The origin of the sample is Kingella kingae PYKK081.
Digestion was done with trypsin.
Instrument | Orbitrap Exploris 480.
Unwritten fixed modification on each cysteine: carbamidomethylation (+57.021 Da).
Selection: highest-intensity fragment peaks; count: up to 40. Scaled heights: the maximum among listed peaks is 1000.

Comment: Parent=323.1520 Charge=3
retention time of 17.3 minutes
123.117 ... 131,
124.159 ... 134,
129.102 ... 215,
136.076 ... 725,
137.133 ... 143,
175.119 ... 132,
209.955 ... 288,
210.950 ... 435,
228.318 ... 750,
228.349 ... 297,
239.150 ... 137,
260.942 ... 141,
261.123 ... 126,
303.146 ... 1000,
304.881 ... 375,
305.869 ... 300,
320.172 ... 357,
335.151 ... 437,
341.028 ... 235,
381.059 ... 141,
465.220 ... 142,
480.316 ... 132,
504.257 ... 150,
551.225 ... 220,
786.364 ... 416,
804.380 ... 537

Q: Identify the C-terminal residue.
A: Arginine (R).

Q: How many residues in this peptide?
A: Residue count: 7.

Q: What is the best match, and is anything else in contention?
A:
1. YRPSECR, confident, 99%

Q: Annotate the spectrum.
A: [(175.119, "y1"), (335.151, "y2"), (551.225, "y4"), (804.380, "y6"), (320.172, "b2"), (504.257, "b4"), (786.364, "y6-H2O"), (303.146, "b2-NH3"), (136.076, "Y immonium")]

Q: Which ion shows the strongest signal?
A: m/z 303.146 is labelled b2-NH3, which refers to the first 2 residues (YR), charge 1+ after loss of ammonia.

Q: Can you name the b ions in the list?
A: b2 and b4.

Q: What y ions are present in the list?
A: y1, y2, y4 and y6.